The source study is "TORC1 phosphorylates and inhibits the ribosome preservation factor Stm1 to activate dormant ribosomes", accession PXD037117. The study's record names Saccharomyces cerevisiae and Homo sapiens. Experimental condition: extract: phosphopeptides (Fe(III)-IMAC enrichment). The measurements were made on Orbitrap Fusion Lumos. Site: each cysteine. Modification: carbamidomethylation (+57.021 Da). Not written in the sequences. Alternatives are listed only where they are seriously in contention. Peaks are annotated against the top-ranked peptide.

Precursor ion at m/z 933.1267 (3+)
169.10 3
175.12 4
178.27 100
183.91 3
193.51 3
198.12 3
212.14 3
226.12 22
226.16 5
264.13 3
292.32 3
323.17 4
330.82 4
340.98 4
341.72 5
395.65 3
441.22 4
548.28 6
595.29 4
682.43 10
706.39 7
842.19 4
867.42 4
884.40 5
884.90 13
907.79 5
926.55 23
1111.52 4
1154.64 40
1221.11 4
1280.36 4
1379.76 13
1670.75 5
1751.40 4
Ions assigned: no assignments
Suggested sequence: unidentified
Observed mass: 2796.358 Da